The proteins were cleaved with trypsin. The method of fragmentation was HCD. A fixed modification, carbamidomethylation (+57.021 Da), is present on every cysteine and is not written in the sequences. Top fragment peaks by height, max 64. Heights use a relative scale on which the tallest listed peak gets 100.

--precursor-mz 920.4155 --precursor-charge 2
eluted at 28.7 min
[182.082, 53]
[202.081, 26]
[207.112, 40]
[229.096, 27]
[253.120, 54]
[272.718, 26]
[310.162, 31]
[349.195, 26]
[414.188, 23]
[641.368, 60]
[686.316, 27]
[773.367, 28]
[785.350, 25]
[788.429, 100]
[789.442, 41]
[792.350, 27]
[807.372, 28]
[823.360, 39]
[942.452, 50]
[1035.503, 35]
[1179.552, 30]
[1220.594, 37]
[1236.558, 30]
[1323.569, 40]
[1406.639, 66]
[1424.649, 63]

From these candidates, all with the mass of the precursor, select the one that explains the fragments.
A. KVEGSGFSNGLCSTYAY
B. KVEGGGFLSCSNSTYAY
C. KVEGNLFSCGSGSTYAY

C, namely KVEGNLFSCGSGSTYAY.

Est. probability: 99%
Interpreted peaks:
mz,ion
788.43,b7
1406.64,b14-H2O
1424.65,b14
641.37,b6
253.12,y2
182.08,y1
1035.50,b9
1179.55,b11
1236.56,b12
202.08,internal-GSG
785.35,b15-H2O++